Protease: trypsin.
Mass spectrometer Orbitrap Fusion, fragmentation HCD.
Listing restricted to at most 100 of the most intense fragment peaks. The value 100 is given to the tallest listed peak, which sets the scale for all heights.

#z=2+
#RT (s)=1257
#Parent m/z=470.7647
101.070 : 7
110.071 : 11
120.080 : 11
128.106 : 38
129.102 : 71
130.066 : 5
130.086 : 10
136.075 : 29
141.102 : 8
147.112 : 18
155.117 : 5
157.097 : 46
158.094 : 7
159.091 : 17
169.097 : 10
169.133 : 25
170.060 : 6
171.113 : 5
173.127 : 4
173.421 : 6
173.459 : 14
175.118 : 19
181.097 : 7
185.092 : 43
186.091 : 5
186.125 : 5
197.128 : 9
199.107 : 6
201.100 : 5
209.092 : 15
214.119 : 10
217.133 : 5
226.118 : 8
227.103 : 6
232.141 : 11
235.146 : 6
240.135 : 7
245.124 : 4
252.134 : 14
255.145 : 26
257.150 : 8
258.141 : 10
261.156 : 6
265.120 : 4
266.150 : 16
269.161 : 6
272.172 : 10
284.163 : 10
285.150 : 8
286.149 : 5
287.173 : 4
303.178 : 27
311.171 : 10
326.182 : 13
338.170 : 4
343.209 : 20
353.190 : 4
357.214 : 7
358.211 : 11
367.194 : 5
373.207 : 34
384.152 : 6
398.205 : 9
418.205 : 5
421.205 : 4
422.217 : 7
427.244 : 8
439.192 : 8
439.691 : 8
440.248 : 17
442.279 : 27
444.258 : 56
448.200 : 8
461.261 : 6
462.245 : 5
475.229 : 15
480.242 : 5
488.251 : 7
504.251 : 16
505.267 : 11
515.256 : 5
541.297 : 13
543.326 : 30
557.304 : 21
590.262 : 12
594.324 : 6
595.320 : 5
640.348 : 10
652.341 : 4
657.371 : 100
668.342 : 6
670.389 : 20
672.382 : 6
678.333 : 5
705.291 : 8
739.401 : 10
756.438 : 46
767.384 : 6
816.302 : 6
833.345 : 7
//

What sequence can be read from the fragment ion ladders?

With m/z 470.7647 and charge 2+, the precursor has a neutral mass of 939.515 Da.

In the y series, reading runs from the C-terminus and begins at water plus a proton (19.018):
y1 175.118: +156.100 = R
y2 272.172: +97.054 = P
y3 343.209: +71.037 = A
y4 444.258: +101.049 = T
y5 543.326: +99.068 = V
y6 657.371: +114.045 = N
y7 756.438: +99.067 = V
From: last y ion; to: whole peptide (MH+); difference: 184.08 = a gap (could be P + S, in either order)

The b series goes from the N-terminus, and its starting value is a proton (1.007):
b2 185.092: +184.085 = a gap (could be P + S, in either order)
b3 284.163: +99.071 = V
b4 398.205: +114.042 = N

Result: {184.085}VNVTAPR, incomplete where a mass is shown.

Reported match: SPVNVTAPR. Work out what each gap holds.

184.085 = SP (calculated 184.085)
The whole peptide comes to 939.514 Da, against 939.515 measured.

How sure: 99%
Fragment annotation:
mz,ion
657.371,y6
444.258,y4
157.097,a2
756.438,y7
185.092,b2
543.326,y5
255.145,y2-NH3
343.209,y3
175.118,y1
266.150,b3-H2O
326.182,y3-NH3
272.172,y2
284.163,b3
311.171,internal PVN
214.119,y4-NH3^2
640.348,y6-NH3
398.205,b4
158.094,y1-NH3
480.242,b5-NH3